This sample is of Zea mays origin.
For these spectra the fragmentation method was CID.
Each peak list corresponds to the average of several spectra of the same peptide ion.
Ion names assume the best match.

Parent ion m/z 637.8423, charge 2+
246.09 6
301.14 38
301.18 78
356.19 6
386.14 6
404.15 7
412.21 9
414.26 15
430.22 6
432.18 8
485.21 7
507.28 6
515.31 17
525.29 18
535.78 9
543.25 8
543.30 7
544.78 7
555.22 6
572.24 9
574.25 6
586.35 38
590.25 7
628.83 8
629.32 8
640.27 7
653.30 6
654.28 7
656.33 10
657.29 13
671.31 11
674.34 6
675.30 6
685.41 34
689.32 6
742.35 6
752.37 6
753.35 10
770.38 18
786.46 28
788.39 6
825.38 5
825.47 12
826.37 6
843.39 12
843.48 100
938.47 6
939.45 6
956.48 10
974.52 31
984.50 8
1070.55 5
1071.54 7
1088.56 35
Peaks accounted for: y3 +PGK (301.18) | y4 +I (414.26) | y5 +T (515.31) | y6 +A (586.35) | y7 +V (685.41) | y8 +T (786.46) | y9 +G (843.48) | y11 +NM (1088.56) | y11++ (544.78) | b3 +SVN (301.14) | b4 +M (432.18) | b6 +GT (590.25) | b7 +V (689.32) | b11 (1071.54) | y9-H2O (825.47) | y11-H2O (1070.55) | y11-H2O++ (535.78) | b6-H2O (572.24) | b7-H2O (671.31) | b8-H2O (742.35) | b9-H2O (843.39) | b10-H2O (956.48) | p-H2O++ (628.83) | p-NH3++ (629.32) | internal NM (246.09) | internal NMGT (404.15)
Top hit: SVNMGTVATIPGK
Estimated probability: 0.99
Mods: none | Theoretical neutral mass: 1273.6700 Da | Residues whose order the peaks leave open: S1-V2, G12-K13